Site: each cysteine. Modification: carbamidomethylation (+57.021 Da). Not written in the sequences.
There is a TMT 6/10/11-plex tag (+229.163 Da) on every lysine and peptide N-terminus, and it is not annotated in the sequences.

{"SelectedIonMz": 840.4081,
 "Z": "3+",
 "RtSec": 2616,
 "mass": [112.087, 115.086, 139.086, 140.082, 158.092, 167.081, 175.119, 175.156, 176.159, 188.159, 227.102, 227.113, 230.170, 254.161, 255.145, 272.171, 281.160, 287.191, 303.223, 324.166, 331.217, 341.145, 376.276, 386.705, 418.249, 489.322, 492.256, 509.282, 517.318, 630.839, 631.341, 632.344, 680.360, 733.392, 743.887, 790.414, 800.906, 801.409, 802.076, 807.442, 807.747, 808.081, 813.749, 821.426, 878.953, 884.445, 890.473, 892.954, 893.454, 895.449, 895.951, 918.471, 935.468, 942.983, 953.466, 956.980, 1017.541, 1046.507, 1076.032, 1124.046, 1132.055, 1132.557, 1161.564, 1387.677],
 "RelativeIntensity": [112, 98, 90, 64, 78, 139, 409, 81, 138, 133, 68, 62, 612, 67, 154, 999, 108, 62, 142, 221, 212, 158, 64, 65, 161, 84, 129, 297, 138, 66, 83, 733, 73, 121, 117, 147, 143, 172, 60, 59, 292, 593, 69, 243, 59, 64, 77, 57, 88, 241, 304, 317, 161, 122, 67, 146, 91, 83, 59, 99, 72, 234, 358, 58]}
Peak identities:
| m/z | ion |
|---|---|
| 175.12 | y1+ +R |
| 272.17 | y2+ +P |
| 331.22 | b1+ +T |
| 418.25 | b2+ +S |
| 517.32 | b3+ +V |
| 632.34 | b4+ +D |
| 733.39 | b5+ +T |
| 790.41 | b6+ +G |
| 918.47 | b7+ +Q |
| 1017.54 | b8+ +V |
| 630.84 | b10++ +SR |
| 743.89 | b12++ +PE |
| 800.91 | b13++ +N |
| 892.95 | b15++ +PS |
| 956.98 | b16++ +Q |
| 158.09 | y1-NH3+ |
| 254.16 | y2-H2O+ |
| 255.15 | y2-NH3+ |
| 509.28 | y5-H3PO4+ |
| 821.43 | y8-H3PO4+ |
| 935.47 | y9-H3PO4+ |
| 1161.56 | y11-H3PO4+ |
| 895.45 | y17-H3PO4++ |
| 884.45 | b15-NH3++ |
| 303.22 | a1+ |
| 489.32 | a3+ |
| 890.47 | a7+ |
| 807.75 | p-H3PO4+++ |
| 227.10 | int. PE |
| 341.15 | int. PEN |
| 112.09 | imm. R-NH3 |
| 230.17 | tag ion |
| 631.34 | b10++ 13C |
| 801.41 | b13++ 13C |
| 808.08 | p-H3PO4+++ 13C |
| 893.45 | b15++ 13C |
| 895.95 | y17-H3PO4++ 13C |
Top hit: TSVDTGQVSRPENPSQPAS(ph)PR
Confidence: probable
Competing matches: none in contention
Modified residues: phosphorylation on S19; Chemical formula: C98[13C]4H169N31[15N]O40P; Explained intensity: 76%; Cleavages seen: 15 of 20; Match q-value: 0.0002; Measured neutral mass: 2518.202 Da; Order not shown by the fragments: S9-R10, P11-E12, P14-S15, P17-S19

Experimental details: Sample origin: Homo sapiens. Recorded for this sample: strain: KKU-213; material: biliary tract cancer cells; extract: IMAC phosphopeptide enrichment. The peptides result from digestion with trypsin. Instrument for these spectra: Q Exactive.